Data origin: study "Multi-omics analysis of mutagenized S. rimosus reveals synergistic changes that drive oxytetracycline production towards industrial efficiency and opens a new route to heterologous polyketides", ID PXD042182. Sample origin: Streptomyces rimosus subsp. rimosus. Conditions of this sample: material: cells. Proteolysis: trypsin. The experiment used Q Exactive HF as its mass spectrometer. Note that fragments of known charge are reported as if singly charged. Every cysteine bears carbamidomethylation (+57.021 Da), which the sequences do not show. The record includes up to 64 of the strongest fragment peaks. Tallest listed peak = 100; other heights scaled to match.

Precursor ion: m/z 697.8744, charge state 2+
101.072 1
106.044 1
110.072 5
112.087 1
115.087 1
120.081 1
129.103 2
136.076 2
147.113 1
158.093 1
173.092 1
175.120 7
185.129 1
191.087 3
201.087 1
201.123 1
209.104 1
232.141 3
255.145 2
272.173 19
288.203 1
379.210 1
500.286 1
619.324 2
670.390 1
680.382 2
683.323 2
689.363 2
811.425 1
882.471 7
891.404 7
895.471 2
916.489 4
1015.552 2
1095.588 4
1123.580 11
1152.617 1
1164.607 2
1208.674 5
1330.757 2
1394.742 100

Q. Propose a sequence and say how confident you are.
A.
1. GELGRPGVEVEPR: 99%

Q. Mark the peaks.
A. 175.120 y1, 272.173 y2, 500.286 y4, 882.471 y8, 1095.588 y10, 1208.674 y11, 895.471 b9, 1123.580 b11, 158.093 y1-NH3, 255.145 y2-NH3, 689.363 prec-NH3++, 1394.742 prec, 112.087 imm. R-NH3